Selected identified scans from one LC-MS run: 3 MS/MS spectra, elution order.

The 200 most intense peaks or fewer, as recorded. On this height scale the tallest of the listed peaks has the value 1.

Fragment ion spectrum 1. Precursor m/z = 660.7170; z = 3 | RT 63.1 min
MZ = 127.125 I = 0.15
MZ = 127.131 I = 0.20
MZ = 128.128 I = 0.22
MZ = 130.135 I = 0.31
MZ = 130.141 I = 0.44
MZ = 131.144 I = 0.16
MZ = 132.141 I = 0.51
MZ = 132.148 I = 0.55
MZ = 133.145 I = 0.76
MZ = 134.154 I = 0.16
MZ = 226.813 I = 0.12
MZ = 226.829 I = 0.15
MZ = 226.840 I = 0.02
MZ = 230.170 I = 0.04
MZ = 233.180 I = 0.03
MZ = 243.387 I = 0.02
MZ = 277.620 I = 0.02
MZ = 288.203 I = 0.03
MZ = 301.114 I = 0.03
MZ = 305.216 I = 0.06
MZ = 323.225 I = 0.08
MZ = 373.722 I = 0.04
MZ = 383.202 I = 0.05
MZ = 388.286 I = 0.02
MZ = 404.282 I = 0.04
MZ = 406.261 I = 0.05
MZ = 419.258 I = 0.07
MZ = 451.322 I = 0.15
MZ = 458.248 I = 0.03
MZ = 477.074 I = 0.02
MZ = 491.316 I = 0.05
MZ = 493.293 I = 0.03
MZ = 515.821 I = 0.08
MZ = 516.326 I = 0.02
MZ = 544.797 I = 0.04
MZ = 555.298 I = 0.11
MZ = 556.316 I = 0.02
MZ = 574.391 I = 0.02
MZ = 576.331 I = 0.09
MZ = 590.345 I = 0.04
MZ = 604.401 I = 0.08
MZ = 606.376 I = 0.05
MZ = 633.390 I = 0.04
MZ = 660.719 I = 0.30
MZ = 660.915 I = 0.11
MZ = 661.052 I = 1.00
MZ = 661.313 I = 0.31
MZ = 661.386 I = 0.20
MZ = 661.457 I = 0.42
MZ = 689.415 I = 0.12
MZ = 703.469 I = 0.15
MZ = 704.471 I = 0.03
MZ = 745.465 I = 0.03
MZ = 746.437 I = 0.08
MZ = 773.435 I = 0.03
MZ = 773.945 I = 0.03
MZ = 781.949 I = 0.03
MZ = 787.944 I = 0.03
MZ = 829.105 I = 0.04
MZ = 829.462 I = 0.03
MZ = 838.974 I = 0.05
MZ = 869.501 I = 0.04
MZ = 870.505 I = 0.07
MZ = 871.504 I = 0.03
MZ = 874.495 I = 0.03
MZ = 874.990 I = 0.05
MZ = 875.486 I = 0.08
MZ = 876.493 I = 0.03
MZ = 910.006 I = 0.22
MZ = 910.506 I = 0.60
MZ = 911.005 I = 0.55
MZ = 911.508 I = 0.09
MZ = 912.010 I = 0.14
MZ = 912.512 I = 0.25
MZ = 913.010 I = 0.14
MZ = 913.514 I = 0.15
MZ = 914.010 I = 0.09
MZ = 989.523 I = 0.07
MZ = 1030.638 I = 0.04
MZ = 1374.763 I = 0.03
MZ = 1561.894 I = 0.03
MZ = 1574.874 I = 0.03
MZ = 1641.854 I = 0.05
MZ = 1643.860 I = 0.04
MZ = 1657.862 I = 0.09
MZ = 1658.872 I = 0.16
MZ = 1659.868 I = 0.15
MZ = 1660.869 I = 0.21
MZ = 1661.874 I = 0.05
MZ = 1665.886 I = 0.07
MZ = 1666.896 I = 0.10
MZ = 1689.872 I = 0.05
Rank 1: [+304.2071]-TSLQTDK[+304.2071]YFIR
Certainty: 90%
Chemical formula: C78[13C]14H148N18[15N]4O25 | Calculated mass: 1979.1337 Da | Protein: N-acetyltransferase domain-containing protein (Bd1664, Q6MMG7)
Annotated peaks: 127.125 -> tag reporter | 127.131 -> tag reporter | 128.128 -> tag reporter | 130.135 -> tag reporter | 130.141 -> tag reporter | 131.144 -> tag reporter | 132.141 -> tag reporter | 132.148 -> tag reporter | 133.145 -> tag reporter | 134.154 -> tag reporter | 288.203 -> y2 | 305.216 -> tag ion | 406.261 -> b1 | 493.293 -> b2 | 515.821 -> y5++ | 516.326 -> y5++ isotope | 606.376 -> b3 | 660.719 -> prec+++ | 773.435 -> b8++ | 787.944 -> y10++ | 1030.638 -> y5 | 1374.763 -> y8 | 1574.874 -> y10

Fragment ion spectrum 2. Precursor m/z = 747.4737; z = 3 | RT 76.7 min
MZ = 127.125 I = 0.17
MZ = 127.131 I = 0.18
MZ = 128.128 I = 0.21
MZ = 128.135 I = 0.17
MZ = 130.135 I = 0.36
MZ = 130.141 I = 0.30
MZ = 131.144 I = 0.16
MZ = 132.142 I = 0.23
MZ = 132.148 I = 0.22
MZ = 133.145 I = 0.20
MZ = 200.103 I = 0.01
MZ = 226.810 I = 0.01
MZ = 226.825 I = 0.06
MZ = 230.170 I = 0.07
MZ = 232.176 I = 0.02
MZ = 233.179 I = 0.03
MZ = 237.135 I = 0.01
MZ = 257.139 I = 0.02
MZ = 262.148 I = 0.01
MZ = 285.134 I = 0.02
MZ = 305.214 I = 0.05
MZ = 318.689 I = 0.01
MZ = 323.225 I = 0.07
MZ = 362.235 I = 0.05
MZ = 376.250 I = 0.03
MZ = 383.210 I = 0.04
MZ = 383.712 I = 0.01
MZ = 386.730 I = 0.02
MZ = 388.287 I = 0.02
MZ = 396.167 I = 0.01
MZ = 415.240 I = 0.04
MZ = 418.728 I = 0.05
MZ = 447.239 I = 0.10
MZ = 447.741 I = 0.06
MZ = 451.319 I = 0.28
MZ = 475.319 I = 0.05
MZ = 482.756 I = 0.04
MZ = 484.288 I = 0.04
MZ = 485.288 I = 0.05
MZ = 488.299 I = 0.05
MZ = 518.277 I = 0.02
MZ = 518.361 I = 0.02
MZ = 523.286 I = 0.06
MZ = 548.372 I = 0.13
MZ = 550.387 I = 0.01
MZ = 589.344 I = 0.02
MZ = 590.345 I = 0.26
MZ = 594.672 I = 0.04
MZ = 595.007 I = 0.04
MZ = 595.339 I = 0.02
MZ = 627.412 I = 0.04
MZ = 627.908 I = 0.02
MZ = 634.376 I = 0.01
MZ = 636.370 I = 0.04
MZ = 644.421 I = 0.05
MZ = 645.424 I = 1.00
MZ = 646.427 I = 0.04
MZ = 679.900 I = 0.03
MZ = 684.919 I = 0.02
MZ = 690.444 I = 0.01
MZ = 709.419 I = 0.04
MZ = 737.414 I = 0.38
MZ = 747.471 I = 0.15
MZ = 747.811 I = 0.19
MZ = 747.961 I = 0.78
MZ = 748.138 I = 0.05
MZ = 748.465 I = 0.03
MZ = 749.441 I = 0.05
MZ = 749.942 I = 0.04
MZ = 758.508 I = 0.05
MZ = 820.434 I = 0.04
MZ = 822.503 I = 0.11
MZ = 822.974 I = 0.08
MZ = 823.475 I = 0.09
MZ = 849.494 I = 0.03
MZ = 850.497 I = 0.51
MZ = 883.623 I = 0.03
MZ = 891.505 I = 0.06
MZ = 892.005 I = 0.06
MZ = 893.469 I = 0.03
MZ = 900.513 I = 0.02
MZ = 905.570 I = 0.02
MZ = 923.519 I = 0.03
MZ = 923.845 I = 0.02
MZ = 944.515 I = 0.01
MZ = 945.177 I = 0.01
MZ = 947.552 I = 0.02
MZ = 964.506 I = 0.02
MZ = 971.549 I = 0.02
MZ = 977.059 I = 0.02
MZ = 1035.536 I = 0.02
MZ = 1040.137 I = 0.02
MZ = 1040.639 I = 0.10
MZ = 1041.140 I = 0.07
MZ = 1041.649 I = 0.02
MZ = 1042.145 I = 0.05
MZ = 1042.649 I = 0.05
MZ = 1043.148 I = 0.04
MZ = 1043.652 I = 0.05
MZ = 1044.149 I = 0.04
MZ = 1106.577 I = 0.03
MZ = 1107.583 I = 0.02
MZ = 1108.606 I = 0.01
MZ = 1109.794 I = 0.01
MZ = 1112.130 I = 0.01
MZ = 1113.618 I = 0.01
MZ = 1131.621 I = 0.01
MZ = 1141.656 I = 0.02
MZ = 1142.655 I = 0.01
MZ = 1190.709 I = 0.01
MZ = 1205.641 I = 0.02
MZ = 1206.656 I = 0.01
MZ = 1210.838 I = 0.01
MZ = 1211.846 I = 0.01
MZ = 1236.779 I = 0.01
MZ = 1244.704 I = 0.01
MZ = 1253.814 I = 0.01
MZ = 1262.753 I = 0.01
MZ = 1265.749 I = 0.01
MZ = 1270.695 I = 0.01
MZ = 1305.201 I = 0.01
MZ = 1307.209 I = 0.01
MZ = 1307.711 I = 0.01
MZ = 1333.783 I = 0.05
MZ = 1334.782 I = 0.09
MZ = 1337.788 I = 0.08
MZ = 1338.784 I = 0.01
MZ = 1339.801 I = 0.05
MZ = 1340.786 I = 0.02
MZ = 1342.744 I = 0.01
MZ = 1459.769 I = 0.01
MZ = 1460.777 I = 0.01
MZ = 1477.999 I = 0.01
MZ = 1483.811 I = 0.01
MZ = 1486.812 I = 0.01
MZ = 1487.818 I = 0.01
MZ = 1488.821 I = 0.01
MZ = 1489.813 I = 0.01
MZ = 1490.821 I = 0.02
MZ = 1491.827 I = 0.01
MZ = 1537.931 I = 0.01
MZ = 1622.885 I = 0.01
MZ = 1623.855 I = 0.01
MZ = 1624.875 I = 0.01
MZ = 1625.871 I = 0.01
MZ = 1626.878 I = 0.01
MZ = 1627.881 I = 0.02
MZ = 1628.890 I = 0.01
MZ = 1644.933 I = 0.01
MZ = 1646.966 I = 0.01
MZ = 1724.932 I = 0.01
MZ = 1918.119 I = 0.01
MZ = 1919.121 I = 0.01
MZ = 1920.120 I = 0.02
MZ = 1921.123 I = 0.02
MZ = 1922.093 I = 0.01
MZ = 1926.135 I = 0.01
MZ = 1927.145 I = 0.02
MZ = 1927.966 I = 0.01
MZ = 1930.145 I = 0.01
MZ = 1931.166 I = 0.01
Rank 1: [+304.2071]-ELSEGPITLIK[+304.2071]K[+304.2071]
Certainty: 90%
Chemical formula: C84[13C]21H181N17[15N]6O28 | Calculated mass: 2239.3973 Da | Protein: Beta sliding clamp (dnaN, Q6MRS0)
Annotated peaks: 127.125 -> tag reporter | 127.131 -> tag reporter | 128.128 -> tag reporter | 128.135 -> tag reporter | 130.135 -> tag reporter | 130.141 -> tag reporter | 131.144 -> tag reporter | 132.142 -> tag reporter | 132.148 -> tag reporter | 133.145 -> tag reporter | 305.214 -> tag ion | 451.319 -> y1 | 634.376 -> b3 | 747.471 -> prec+++ | 747.811 -> prec+++ isotope | 820.434 -> b5 | 883.623 -> y2 | 1109.794 -> y4 | 1113.618 -> b8-H2O | 1131.621 -> b8 | 1210.838 -> y5 | 1211.846 -> y5 isotope | 1244.704 -> b9 | 1477.999 -> y8
Apparently also in the isolation window: [+304.2071]-GLDFIPPK[+304.2071] (2+, m/z 747.96): 475.319 -> b2 | 548.372 -> y2 | 590.345 -> b3 | 645.424 -> y3 | 737.414 -> b4 | 758.508 -> y4 | 850.497 -> b5 | 947.552 -> b6

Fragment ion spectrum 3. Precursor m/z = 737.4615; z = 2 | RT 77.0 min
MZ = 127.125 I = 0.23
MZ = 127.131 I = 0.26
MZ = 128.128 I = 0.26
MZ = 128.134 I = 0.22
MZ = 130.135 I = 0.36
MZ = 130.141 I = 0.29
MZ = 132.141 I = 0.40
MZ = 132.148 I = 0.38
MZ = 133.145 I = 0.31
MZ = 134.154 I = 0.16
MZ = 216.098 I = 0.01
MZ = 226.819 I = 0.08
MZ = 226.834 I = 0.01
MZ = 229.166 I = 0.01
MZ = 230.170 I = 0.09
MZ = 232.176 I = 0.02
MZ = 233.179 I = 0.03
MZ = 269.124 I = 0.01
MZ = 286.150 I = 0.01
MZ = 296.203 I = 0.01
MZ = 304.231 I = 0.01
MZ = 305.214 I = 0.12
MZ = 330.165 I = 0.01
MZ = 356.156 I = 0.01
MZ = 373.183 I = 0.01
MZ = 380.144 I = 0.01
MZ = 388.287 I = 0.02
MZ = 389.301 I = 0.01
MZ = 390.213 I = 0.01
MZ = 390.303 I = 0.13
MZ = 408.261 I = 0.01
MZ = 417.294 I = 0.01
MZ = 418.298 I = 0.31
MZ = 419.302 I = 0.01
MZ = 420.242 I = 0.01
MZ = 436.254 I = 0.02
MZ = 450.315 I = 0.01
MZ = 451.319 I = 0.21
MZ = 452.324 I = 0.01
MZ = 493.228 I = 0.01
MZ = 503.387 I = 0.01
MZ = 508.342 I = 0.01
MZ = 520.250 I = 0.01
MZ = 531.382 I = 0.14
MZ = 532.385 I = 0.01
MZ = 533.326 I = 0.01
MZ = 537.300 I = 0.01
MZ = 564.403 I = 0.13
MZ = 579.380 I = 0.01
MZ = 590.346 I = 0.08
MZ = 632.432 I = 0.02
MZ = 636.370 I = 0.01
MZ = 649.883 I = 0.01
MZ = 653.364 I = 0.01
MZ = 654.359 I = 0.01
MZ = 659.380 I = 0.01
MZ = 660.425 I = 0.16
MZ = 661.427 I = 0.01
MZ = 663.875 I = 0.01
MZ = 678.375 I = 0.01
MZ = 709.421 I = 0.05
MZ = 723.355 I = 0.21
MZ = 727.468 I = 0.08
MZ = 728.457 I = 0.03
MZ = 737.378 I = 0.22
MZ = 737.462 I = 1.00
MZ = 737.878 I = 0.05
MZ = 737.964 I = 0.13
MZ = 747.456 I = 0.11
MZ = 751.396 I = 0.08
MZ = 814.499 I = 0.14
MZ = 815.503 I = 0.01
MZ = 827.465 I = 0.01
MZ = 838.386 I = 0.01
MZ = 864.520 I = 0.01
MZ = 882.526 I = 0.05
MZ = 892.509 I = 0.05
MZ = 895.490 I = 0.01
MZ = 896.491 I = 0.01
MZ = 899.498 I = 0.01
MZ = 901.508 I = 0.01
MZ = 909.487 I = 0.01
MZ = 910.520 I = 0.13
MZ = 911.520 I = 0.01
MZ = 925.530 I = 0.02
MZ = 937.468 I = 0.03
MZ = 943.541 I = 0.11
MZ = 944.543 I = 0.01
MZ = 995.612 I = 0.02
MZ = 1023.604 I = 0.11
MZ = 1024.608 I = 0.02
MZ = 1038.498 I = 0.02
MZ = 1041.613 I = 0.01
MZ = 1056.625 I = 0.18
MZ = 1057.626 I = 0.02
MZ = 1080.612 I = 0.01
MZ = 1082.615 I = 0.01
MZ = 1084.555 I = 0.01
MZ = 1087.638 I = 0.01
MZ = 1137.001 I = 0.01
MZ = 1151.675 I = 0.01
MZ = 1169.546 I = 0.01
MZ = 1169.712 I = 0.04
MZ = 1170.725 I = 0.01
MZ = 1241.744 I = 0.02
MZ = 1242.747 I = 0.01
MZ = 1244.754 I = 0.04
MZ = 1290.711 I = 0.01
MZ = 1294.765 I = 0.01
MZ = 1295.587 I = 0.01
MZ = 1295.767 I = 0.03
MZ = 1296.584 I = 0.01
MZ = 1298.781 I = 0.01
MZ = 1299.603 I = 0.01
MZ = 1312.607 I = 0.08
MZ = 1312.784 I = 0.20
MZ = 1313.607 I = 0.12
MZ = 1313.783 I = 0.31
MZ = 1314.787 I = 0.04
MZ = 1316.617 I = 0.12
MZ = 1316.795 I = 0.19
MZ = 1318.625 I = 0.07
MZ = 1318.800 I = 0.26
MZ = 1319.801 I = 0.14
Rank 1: [+304.2071]-IIESYLK[+304.2071]
Certainty: 99%
Chemical formula: C57[13C]14H118N10[15N]4O18 | Calculated mass: 1472.9100 Da | Protein: Uncharacterized protein (Bd2058, Q6MLF3)
Annotated peaks: 127.125 -> tag reporter | 127.131 -> tag reporter | 128.128 -> tag reporter | 128.134 -> tag reporter | 130.135 -> tag reporter | 130.141 -> tag reporter | 132.141 -> tag reporter | 132.148 -> tag reporter | 133.145 -> tag reporter | 134.154 -> tag reporter | 305.214 -> tag ion | 330.165 -> int. IES | 380.144 -> int. ESY | 390.303 -> a1 | 418.298 -> b1 | 419.302 -> b1 isotope | 451.319 -> y1 | 452.324 -> y1 isotope | 493.228 -> int. IESY | 503.387 -> a2 | 531.382 -> b2 | 532.385 -> b2 isotope | 564.403 -> y2 | 632.432 -> a3 | 660.425 -> b3 | 661.427 -> b3 isotope | 727.468 -> y3 | 728.457 -> prec-H2O++ | 737.462 -> prec++ | 737.964 -> prec++ isotope | 747.456 -> b4 | 814.499 -> y4 | 815.503 -> y4 isotope | 882.526 -> a5 | 892.509 -> b5-H2O | 910.520 -> b5 | 911.520 -> b5 isotope | 925.530 -> y5-H2O | 943.541 -> y5 | 944.543 -> y5 isotope | 995.612 -> a6 | 1023.604 -> b6 | 1024.608 -> b6 isotope | 1056.625 -> y6 | 1057.626 -> y6 isotope

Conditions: Sample source (organism): Bdellovibrio bacteriovorus HD100. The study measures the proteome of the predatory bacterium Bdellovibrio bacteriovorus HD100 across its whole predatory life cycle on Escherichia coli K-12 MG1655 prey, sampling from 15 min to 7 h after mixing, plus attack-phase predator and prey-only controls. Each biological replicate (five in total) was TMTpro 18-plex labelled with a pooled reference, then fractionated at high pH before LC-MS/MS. Cell pellets boiled in SDS/DTT, SP3 cleanup, trypsin digestion, TMTpro 18-plex labelling with pooled reference, high-pH reversed-phase prefractionation into 9 pools, nano-LC C18 DDA on Orbitrap with HCD. Digestion of the proteins employed trypsin. Instrument = Orbitrap Fusion Lumos.